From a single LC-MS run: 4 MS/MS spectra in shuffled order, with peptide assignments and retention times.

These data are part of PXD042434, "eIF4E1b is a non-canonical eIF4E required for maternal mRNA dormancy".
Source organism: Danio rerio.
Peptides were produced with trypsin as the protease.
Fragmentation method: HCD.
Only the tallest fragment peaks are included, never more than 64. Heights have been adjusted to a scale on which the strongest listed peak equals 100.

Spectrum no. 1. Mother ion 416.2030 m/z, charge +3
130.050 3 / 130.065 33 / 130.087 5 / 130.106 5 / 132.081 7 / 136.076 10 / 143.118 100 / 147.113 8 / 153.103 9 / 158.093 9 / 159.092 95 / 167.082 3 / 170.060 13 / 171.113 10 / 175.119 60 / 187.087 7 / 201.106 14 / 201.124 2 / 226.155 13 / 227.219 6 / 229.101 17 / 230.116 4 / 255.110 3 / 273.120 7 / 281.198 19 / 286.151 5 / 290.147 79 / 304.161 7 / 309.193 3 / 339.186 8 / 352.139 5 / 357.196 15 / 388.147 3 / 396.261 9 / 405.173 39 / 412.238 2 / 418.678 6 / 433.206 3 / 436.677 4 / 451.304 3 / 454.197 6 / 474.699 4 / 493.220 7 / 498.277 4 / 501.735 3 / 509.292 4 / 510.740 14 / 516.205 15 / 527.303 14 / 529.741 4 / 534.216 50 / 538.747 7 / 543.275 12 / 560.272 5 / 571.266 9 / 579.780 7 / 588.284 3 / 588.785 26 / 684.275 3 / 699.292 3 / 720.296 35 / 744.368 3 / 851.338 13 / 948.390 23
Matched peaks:
- 175.12: y1+
- 290.15: y2+
- 405.17: y3+
- 534.22: y4+
- 720.30: y5+
- 851.34: y6+
- 948.39: y7+
- 474.70: y7++
- 538.75: y8++
- 171.11: b2+
- 396.26: b4+
- 527.30: b5+
- 357.20: b6++
- 158.09: y1-NH3+
- 273.12: y2-NH3+
- 388.15: y3-NH3+
- 516.21: y4-H2O+
- 352.14: y5-NH3++
- 529.74: y8-H2O++
- 153.10: b2-H2O+
- 281.20: b3-H2O+
- 509.29: b5-H2O+
- 143.12: a2+
- 201.11: internal PM-CO
- 226.16: internal KP
- 229.10: internal PM
- 543.28: internal KPMW
- 159.09: immonium W
Peptide matches:
1) GIKPMWEDDR | 0.99
Eluted at 48.0 min

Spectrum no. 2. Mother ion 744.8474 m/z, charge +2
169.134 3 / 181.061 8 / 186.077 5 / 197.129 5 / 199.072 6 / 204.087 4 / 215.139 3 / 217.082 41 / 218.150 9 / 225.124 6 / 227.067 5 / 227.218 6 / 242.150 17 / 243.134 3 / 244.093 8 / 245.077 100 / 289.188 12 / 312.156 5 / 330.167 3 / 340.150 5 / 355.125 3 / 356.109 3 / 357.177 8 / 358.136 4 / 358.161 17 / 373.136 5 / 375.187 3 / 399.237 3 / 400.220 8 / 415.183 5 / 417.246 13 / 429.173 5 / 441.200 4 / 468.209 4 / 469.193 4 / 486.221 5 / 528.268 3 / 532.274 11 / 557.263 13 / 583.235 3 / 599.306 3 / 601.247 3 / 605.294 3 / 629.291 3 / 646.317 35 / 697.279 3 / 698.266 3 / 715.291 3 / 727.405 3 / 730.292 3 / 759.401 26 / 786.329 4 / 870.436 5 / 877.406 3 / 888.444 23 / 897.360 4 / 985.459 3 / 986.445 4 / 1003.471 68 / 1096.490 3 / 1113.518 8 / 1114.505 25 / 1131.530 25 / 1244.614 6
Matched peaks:
- 218.15: y2+
- 289.19: y3+
- 417.25: y4+
- 532.27: y5+
- 646.32: y6+
- 759.40: y7+
- 888.44: y8+
- 1003.47: y9+
- 1131.53: y10+
- 1244.61: y11+
- 245.08: b2+
- 358.16: b3+
- 486.22: b4+
- 601.25: b5+
- 730.29: b6+
- 399.24: y4-H2O+
- 400.22: y4-NH3+
- 629.29: y6-NH3+
- 870.44: y8-H2O+
- 985.46: y9-H2O+
- 986.45: y9-NH3+
- 1113.52: y10-H2O+
- 1114.51: y10-NH3+
- 557.26: y10-H2O++
- 227.07: b2-H2O+
- 340.15: b3-H2O+
- 468.21: b4-H2O+
- 469.19: b4-NH3+
- 583.24: b5-H2O+
- 217.08: a2+
- 330.17: a3+
- 215.14: internal EL-CO
- 225.12: internal EL-H2O
- 242.15: internal LQ
- 243.13: internal EL
- 244.09: internal QD
- 355.13: internal QDE-H2O
- 357.18: internal LQD
- 358.14: internal NN[Deamidated]Q
- 373.14: internal QDE
- 429.17: internal NN[Deamidated]QA
Peptide matches:
1) DELQDEINN[Deamidated]QAAK | 0.98
Eluted at 61.2 min

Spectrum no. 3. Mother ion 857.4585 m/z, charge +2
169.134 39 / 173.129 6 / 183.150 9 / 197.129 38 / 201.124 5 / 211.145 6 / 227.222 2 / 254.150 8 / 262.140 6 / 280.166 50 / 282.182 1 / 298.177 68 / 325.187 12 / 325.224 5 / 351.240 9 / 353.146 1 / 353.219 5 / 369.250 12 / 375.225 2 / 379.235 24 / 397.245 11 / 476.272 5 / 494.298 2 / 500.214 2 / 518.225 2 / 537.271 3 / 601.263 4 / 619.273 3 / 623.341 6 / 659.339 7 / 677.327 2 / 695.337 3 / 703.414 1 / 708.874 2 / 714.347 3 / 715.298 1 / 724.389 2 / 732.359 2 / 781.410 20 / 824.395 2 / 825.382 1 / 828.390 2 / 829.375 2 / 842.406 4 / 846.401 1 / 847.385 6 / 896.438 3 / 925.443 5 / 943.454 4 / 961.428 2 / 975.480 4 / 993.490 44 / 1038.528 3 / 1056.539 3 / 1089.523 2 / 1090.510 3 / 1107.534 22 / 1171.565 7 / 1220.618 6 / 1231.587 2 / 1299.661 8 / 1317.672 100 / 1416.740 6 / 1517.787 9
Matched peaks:
- 262.14: y2+
- 375.23: y3+
- 476.27: y4+
- 623.34: y5+
- 724.39: y6+
- 781.41: y7+
- 896.44: y8+
- 993.49: y9+
- 1107.53: y10+
- 1220.62: y11+
- 1317.67: y12+
- 659.34: y12++
- 1416.74: y13+
- 708.87: y13++
- 1517.79: y14+
- 197.13: b2+
- 298.18: b3+
- 397.25: b4+
- 494.30: b5+
- 975.48: y9-H2O+
- 1089.52: y10-H2O+
- 1090.51: y10-NH3+
- 1299.66: y12-H2O+
- 280.17: b3-H2O+
- 379.24: b4-H2O+
- 703.41: b7-H2O+
- 169.13: a2+
- 369.25: a4+
- 173.13: internal VT-CO
- 183.15: internal PI-CO
- 201.12: internal VT
- 211.15: internal PI
- 325.19: internal PIN
- 518.23: internal PDGTF
- 537.27: internal PINPD
- 619.27: internal PDGTFT
Peptide matches:
1) PVTVPINPDGTFTIDK | 0.99
Eluted at 123.0 min

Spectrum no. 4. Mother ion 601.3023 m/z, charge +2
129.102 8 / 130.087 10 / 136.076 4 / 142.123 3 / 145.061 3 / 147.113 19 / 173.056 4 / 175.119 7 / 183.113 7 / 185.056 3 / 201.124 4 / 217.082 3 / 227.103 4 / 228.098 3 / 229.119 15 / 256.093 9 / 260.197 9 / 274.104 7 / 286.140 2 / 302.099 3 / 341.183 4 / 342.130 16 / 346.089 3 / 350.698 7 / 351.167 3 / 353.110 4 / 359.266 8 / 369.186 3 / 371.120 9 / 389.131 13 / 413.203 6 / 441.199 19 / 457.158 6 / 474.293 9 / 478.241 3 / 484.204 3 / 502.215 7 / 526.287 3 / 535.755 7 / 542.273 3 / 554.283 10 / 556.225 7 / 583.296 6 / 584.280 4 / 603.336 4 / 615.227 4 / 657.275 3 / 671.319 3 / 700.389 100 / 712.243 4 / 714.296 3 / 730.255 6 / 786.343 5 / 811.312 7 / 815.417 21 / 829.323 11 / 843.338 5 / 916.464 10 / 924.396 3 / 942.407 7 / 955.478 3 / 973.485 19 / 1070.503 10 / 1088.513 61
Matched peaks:
- 147.11: y1+
- 260.20: y2+
- 359.27: y3+
- 474.29: y4+
- 603.34: y5+
- 700.39: y6+
- 350.70: y6++
- 815.42: y7+
- 916.46: y8+
- 973.49: y9+
- 1088.51: y10+
- 229.12: b2+
- 286.14: b3+
- 502.22: b5+
- 843.34: b8+
- 942.41: b9+
- 129.10: y1-H2O+
- 130.09: y1-NH3+
- 955.48: y9-H2O+
- 478.24: y9-H2O++
- 1070.50: y10-H2O+
- 535.76: y10-H2O++
- 484.20: b5-H2O+
- 924.40: b9-H2O+
- 201.12: a2+
- 145.06: internal N[Deamidated]G-CO
- 173.06: internal N[Deamidated]G
- 217.08: internal TD
- 227.10: internal PE
- 256.09: internal N[Deamidated]GT-H2O
- 274.10: internal N[Deamidated]GT
- 342.13: internal DPE
- 389.13: internal N[Deamidated]GTD
- 441.20: internal PEDV
- 457.16: internal DPED
- 554.28: internal PEDVI
Peptide matches:
1) LN[Deamidated]GTDPEDVIK | 0.99
Eluted at 58.9 min